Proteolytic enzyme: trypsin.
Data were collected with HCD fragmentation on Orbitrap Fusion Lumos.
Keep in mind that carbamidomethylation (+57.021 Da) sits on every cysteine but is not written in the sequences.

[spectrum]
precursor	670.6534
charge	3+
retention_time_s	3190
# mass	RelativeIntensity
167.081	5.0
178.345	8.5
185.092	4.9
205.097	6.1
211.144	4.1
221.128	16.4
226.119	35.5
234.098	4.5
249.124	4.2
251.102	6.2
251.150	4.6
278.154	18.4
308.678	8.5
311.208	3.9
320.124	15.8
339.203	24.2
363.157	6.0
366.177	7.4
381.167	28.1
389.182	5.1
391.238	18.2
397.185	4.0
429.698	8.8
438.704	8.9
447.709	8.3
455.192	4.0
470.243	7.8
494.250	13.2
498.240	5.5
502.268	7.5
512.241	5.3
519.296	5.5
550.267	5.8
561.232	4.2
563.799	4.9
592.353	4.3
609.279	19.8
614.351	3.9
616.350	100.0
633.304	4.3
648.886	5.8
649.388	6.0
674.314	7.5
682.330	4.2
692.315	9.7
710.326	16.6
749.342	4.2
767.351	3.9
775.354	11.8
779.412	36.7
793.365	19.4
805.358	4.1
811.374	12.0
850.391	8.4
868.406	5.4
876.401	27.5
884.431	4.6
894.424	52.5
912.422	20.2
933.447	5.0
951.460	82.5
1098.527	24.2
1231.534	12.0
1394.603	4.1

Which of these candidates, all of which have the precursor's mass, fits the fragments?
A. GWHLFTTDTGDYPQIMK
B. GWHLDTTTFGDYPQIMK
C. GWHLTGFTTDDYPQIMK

B, that is, GWHLDTTTFGDYPQIMK.

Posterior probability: 99%
Fragment assignments:
205.097,internal FG
221.128,internal TF-28
226.119,internal PQ
249.124,internal TF
251.150,internal HL
278.154,y(2)
308.678,y(5)(2+)
320.124,internal FGD
339.203,internal PQI
363.157,b(3)-18
366.177,internal HLD
381.167,b(3)
389.182,internal YPQ
391.238,y(3)
397.185,b(7)-18(2+)
447.709,b(8)-18(2+)
470.243,internal PQIM
494.250,b(4)
502.268,y(4)-17
519.296,y(4)
609.279,b(5)
616.350,y(5)
682.330,a(6)
692.315,b(6)-18
710.326,b(6)
779.412,y(6)
793.365,b(7)-18
811.374,b(7)
884.431,a(8)
912.422,b(8)
933.447,y(8)-18
951.460,y(8)
1098.527,y(9)
1231.534,b(11)
1394.603,b(12)